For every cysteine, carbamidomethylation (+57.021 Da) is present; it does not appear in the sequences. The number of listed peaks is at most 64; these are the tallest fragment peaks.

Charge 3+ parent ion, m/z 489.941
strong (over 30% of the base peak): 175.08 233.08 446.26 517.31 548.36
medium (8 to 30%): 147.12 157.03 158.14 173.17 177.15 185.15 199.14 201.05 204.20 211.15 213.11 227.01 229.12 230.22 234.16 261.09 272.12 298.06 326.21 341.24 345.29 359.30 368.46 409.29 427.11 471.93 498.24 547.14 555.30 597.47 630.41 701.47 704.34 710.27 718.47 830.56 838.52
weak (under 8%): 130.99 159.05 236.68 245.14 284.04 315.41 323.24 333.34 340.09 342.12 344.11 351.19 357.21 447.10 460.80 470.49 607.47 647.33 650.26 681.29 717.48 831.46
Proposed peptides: {"VLQPEAEAIASLAR": "99%"}
Modifications: none
Chemical formula: C64H110N18O21
Backbone bonds with an ion: 9 of 13
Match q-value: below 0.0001
Protein match: valine--tRNA ligase (AB1Y20_012672, A0AB34IJ22)
Residues: 872-885
Organism: Prymnesium parvum
Measured neutral mass: 1466.801 Da
Ions assigned: 158.14 [y1-NH3] | 175.08 [y1] | 185.15 [a2] | 213.11 [b2] | 229.12 [y2-NH3] | 323.24 [b3-H2O] | 341.24 [b3] | 351.19 [y7²⁺] | 359.30 [y3] | 446.26 [y4] | 447.10 [y4 M+1] | 517.31 [y5] | 555.30 [b11²⁺ or y11-H2O²⁺] | 630.41 [y6] | 647.33 [b13²⁺] | 701.47 [y7] | 830.56 [y8] | 831.46 [y8 M+1] | 838.52 [b8]

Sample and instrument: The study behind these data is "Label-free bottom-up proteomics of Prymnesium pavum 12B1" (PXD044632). Sample source (organism): Prymnesium parvum. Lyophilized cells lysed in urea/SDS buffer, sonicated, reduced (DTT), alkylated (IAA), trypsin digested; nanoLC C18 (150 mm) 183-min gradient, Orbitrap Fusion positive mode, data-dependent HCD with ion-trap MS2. Proteins were cut into peptides with trypsin. Mass spectrometer: Orbitrap Fusion. Fragmentation method: HCD. The fragment scans are low resolution (about ±0.5 m/z).